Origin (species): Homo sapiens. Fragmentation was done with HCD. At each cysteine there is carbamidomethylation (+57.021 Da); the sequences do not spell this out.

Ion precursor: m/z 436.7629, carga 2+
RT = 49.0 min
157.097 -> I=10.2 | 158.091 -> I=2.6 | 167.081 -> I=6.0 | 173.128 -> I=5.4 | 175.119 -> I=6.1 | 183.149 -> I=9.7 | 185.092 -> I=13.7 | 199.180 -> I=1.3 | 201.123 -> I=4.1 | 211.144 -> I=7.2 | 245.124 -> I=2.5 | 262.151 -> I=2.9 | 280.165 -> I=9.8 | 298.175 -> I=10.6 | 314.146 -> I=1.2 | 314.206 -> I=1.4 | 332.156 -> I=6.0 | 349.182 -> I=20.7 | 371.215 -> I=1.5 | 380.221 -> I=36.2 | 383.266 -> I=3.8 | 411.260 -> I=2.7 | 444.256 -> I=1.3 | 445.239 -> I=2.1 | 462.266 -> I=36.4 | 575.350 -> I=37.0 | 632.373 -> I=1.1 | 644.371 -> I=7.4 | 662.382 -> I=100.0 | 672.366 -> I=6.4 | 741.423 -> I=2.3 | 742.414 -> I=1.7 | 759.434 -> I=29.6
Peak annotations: PS-CO internal 157.10 | y1-NH3 158.09 | PS-H2O internal 167.08 | SL-CO internal 173.13 | y1 175.12 | a2 183.15 | PS internal 185.09 | SL internal 201.12 | b2 211.14 | y2-NH3 245.12 | y2 262.15 | b3-H2O 280.17 | b3 298.18 | SLI internal 314.21 | y3-NH3 332.16 | y3 349.18 | y7-H2O 2+ 371.22 | y7 2+ 380.22 | a4 383.27 | b4 411.26 | y4-H2O 444.26 | y4-NH3 445.24 | y4 462.27 | y5 575.35 | y6-H2O 644.37 | y6 662.38 | y7-H2O 741.42 | y7-NH3 742.41 | y7 759.43
Top hit: LPSLISSR - 99%
PTMs: none | Calculated mass: 871.5127 Da | Matched intensity: 97% | Source protein: Methanethiol oxidase (SELENBP1, Q13228) | Position in protein: 96-103 | Neutral mass: 871.511 Da | Order taken from the database: none